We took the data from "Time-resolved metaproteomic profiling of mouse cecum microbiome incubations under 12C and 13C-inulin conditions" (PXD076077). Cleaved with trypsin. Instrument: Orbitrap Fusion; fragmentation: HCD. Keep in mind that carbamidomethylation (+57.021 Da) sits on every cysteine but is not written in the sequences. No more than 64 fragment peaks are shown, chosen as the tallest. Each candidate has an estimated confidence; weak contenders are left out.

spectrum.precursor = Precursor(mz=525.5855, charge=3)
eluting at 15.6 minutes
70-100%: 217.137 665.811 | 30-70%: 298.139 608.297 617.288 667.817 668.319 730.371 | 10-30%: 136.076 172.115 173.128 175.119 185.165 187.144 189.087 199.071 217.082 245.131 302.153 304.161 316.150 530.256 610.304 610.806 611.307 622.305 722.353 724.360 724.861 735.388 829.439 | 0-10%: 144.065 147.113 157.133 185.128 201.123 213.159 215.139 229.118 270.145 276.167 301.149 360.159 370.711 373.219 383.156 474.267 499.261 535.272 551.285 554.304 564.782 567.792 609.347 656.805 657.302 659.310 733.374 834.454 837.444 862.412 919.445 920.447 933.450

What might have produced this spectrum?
{"MLDSMQENPRPTR": 0.99}

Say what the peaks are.
- 175.119: y1
- 217.137: a2
- 245.131: b2
- 276.167: y2
- 298.139: int(LDS-H2O)
- 316.150: int(LDS)
- 360.159: b3
- 370.711: y6^2+
- 373.219: y3
- 499.261: y8^2+
- 564.782: y9^2+
- 608.297: y10^2+
- 609.347: y5-NH3
- 656.805: y11-H2O^2+
- 657.302: y11-NH3^2+
- 665.811: y11^2+
- 722.353: y12^2+

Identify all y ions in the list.
y1, y2, y3, y6, y8, y9, y10, y11 and y12.

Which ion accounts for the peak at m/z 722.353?
Peak at m/z 722.353, assigned y12^2+: the last 12 residues (LDSMQENPRPTR), charge 2+.

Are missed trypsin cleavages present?
None were missed.